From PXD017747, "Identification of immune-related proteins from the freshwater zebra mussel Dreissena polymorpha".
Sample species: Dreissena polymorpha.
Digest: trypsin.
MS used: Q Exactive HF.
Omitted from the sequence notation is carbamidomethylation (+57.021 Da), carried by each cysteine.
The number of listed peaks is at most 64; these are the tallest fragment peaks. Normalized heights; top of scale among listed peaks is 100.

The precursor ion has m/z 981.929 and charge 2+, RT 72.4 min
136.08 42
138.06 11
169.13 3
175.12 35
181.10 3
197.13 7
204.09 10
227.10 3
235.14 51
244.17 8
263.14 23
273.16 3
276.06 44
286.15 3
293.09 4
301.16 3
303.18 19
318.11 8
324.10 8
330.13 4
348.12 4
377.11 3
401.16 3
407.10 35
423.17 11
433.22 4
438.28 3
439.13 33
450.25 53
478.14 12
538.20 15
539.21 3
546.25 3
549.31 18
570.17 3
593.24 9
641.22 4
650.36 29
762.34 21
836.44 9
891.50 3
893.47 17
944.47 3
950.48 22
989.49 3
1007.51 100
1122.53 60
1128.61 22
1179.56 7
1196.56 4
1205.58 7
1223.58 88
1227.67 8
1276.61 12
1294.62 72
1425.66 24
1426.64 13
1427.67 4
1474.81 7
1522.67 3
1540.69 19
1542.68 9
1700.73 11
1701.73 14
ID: VYCDMATDGGGWTVFQR
Reliability: almost certain
Modifications: only the fixed ones; Calculated mass: 1961.8400 Da; Backbone bonds with an ion: 15 of 16; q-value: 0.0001; Precursor neutral mass: 1961.843 Da; Residues whose order the peaks leave open: V1-Y2
Assignments: Y immonium = 136.08; y1 = 175.12; a2 = 235.14; b2 = 263.14; int. CD = 276.06; y2-NH3 = 286.15; y2 = 303.18; int. DMA = 318.11; int. YC = 324.10; int. CDM = 407.10; b3 = 423.17; y3-NH3 = 433.22; int. YCD = 439.13; y3 = 450.25; int. CDMA = 478.14; b4 = 538.20; y4 = 549.31; int. YCDM = 570.17; y5 = 650.36; y14-NH3++ = 762.34; y6 = 836.44; y7 = 893.47; y8 = 950.48; y9-H2O = 989.49; y9 = 1007.51; y10 = 1122.53; y11-H2O = 1205.58; y11 = 1223.58; y12-H2O = 1276.61; y12 = 1294.62; y13 = 1425.66; y14-H2O = 1522.67; y14 = 1540.69; y15 = 1700.73; y15 iso1 = 1701.73